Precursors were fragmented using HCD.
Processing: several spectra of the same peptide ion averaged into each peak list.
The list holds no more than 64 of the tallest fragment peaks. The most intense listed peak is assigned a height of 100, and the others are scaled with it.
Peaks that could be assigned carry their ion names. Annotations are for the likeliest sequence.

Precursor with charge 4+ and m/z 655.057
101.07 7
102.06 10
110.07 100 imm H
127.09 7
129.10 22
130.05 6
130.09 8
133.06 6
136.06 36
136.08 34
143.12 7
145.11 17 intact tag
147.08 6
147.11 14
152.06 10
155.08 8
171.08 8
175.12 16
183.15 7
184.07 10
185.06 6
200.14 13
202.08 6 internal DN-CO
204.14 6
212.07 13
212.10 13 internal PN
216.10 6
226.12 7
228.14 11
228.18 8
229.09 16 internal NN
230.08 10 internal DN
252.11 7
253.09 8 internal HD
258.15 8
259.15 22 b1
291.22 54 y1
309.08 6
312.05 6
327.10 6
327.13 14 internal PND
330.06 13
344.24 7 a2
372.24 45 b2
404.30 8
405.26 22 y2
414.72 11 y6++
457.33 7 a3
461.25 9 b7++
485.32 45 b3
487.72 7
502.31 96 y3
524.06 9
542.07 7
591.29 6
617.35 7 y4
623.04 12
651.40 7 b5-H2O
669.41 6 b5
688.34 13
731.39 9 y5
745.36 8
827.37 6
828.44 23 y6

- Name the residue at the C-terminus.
  Lysine (K)

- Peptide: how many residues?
  Residues: 20.

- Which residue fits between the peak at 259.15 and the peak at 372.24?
  The gap comes to 113.09. The residue that fits is leucine or isoleucine (L/I), residue mass 113.08.

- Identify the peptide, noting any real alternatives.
  #1 [iTRAQ4plex]-NIIPSHDNNNC[Carbamidomethyl]NDHPNDPNK[iTRAQ4plex] | firm, 99%

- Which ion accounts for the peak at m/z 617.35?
  m/z 617.35 is labelled y4, which refers to the last 4 residues (DPNK), charge 1+.

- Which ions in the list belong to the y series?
  y1, y2, y3, y4, y5 and y6.

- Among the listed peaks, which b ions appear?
  b1, b2, b3, b5 and b7.